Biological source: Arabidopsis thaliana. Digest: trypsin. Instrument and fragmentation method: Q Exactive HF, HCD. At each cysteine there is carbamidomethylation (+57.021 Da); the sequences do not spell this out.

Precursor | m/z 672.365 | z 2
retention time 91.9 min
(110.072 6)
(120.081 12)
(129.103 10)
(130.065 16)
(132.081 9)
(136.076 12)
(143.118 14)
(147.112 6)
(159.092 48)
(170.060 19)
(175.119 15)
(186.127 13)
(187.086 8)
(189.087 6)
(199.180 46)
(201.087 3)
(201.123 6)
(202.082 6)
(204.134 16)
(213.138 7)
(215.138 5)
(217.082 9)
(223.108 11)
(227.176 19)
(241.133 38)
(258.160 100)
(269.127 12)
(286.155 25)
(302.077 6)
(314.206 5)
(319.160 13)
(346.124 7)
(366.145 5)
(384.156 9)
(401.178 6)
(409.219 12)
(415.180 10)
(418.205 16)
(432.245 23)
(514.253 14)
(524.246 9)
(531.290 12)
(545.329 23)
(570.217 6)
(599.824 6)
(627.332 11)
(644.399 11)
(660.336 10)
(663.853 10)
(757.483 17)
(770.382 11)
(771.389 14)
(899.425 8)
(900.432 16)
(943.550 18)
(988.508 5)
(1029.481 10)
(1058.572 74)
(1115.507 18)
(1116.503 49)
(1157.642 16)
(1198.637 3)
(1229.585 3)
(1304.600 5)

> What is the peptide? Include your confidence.
WVDGELVILDGK - 99%

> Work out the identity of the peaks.
129.103 -> y1-H2O+, 147.112 -> y1+, 159.092 -> Imm-W, 199.180 -> internal IL-CO, 204.134 -> y2+, 227.176 -> internal IL, 258.160 -> a2+, 286.155 -> b2+, 319.160 -> y3+, 401.178 -> b3+, 415.180 -> internal DGEL, 432.245 -> y4+, 545.329 -> y5+, 644.399 -> y6+, 663.853 -> precursor-NH3++, 757.483 -> y7+, 943.550 -> y9+, 1058.572 -> y10+, 1157.642 -> y11+

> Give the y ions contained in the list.
y1, y2, y3, y4, y5, y6, y7, y9, y10 and y11.

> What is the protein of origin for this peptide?
Protein EXECUTER 1, chloroplastic (EX1, Q93YW0), residues 643 to 654; the same sequence is also encoded elsewhere (other genes: 2).

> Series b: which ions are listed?
b2 and b3.

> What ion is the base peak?
The peak at m/z 258.160 is a2+: the first 2 residues (WV), charge 1+, minus CO.